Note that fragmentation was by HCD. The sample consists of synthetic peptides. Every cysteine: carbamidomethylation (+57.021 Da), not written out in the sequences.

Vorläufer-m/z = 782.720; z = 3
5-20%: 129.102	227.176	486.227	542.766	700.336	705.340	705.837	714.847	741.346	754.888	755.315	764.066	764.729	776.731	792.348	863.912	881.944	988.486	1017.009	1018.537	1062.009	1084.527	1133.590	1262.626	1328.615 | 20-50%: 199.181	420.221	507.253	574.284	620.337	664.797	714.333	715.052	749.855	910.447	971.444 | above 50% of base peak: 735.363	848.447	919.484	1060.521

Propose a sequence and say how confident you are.
  GSDKVSPENGLEDVAIDLSSSAR	0.99

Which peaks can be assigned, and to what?
mz,ion
420.221,y4
486.227,b10++
507.253,y5
542.766,b11++
574.284,b6
620.337,y6
664.797,b13++
714.333,b14++
735.363,y7
741.346,b15-NH3++
749.855,b15++
848.447,y8
863.912,b17++
919.484,y9
971.444,b10
1084.527,b11
1133.590,y11
1262.626,y12

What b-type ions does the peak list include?
b6, b10, b11, b13, b14, b15 and b17.

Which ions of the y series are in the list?
y4, y5, y6, y7, y8, y9, y11 and y12.

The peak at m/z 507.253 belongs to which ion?
The peak at m/z 507.253 is the ion y5, which here means the last 5 residues (SSSAR), charge 1+.